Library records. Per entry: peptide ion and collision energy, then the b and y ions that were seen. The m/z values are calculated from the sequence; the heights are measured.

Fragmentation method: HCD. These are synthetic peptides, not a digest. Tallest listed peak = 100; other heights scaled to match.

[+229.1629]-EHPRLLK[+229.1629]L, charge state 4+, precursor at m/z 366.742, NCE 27
[
132.1019 Th, 12 y1
248.6395 Th, 17 b2^2
250.4800 Th, 3 b4^3
288.1747 Th, 7 b5^3
323.5655 Th, 6 y6^3
325.8694 Th, 6 b6^3
359.2128 Th, 33 b1
369.2518 Th, 1 y7^3
375.2164 Th, 10 b4^2
431.7585 Th, 9 b5^2
444.9554 Th, 67 b7^3
484.8445 Th, 100 y6^2
488.3005 Th, 3 b6^2
489.3598 Th, 19 y2
496.2717 Th, 12 b2
602.4438 Th, 2 y3
715.5280 Th, 1 y4
]

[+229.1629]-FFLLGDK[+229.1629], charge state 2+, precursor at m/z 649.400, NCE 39
[
376.2757 Th, 100 y1
377.2386 Th, 65 b1
491.3027 Th, 9 y2
524.3070 Th, 50 b2
548.3242 Th, 47 y3
637.3911 Th, 43 b3
661.4082 Th, 33 y4
750.4752 Th, 18 b4
774.4922 Th, 16 y5
807.4966 Th, 5 b5
921.5607 Th, 19 y6
922.5236 Th, 23 b6
]

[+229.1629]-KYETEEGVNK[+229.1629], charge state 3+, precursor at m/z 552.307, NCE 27
[
245.6630 Th, 3 y2^2
295.1972 Th, 5 y3^2
323.7079 Th, 3 y4^2
325.6892 Th, 2 b3^2
376.2130 Th, 4 b4^2
376.2757 Th, 22 y1
388.2292 Th, 4 y5^2
440.7343 Th, 7 b5^2
452.7505 Th, 2 y6^2
490.3187 Th, 100 y2
503.2744 Th, 2 y7^2
505.2556 Th, 12 b6^2
521.3285 Th, 12 b2
533.7664 Th, 24 b7^2
583.3005 Th, 10 b8^2
589.3871 Th, 14 y3
646.4086 Th, 40 y4
650.3711 Th, 23 b3
751.4188 Th, 11 b4
775.4511 Th, 14 y5
880.4614 Th, 13 b5
904.4937 Th, 3 y6
1009.5040 Th, 6 b6
1066.5254 Th, 10 b7
]

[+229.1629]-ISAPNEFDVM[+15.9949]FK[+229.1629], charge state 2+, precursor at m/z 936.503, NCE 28
[
343.2543 Th, 74 b1
376.2757 Th, 27 y1
430.2863 Th, 43 b2
501.3234 Th, 100 b3
523.3442 Th, 22 y2
598.3762 Th, 2 b4
670.3796 Th, 13 y3
686.3444 Th, 7 y9^2
712.4191 Th, 5 b5
721.8630 Th, 2 y10^2
769.4479 Th, 29 y4
841.4617 Th, 16 b6
884.4749 Th, 8 y5
988.5301 Th, 6 b7
1031.5433 Th, 8 y6
1103.5570 Th, 36 b8
1160.5859 Th, 1 y7
1202.6255 Th, 8 b9
1274.6288 Th, 1 y8
1349.6609 Th, 3 b10
1371.6816 Th, 22 y9
1442.7188 Th, 5 y10
1496.7292 Th, 1 b11
1529.7507 Th, 10 y11
]

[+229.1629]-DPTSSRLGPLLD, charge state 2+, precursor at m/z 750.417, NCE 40
[
247.1288 Th, 5 y2
345.1971 Th, 100 b1
437.2350 Th, 12 b6^2
442.2499 Th, 2 b2
457.2657 Th, 4 y4
514.2871 Th, 4 y5
522.2878 Th, 3 b8^2
543.2976 Th, 8 b3
570.8141 Th, 5 b9^2
627.3562 Th, 13 b10^2
630.3297 Th, 7 b4
683.8983 Th, 8 b11^2
717.3616 Th, 5 b5
783.4723 Th, 2 y7
870.5043 Th, 3 y8
957.5364 Th, 4 y9
1058.5841 Th, 3 y10
1155.6368 Th, 81 y11
]

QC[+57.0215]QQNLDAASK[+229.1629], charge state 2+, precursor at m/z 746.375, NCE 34
[
289.0965 Th, 21 b2
376.2757 Th, 22 y1
417.1551 Th, 20 b3
463.3078 Th, 49 y2
534.3448 Th, 47 y3
545.2137 Th, 5 b4
605.3820 Th, 47 y4
682.3455 Th, 8 y10^2
720.4089 Th, 100 y5
833.4930 Th, 29 y6
947.5359 Th, 32 y7
1075.5945 Th, 15 y8
1203.6531 Th, 9 y9
]

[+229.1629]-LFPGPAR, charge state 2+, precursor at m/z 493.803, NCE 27
[
175.1190 Th, 95 y1
246.1561 Th, 2 y2
343.2088 Th, 3 y3
343.2543 Th, 66 b1
400.2303 Th, 3 y4
490.3227 Th, 100 b2
497.2831 Th, 67 y5
587.3754 Th, 3 b3
644.3969 Th, 76 b4
812.4868 Th, 39 b6
]

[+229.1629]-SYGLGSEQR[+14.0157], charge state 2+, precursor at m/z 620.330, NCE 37
[
189.1346 Th, 50 y1
317.2022 Th, 100 b1
446.2358 Th, 2 y3
480.2656 Th, 10 b2
533.2678 Th, 2 y4
537.2870 Th, 16 b3
590.2892 Th, 7 y5
650.3711 Th, 13 b4
703.3734 Th, 3 y6
707.3926 Th, 11 b5
760.3948 Th, 8 y7
794.4246 Th, 11 b6
923.4672 Th, 27 b7
1051.5258 Th, 6 b8
]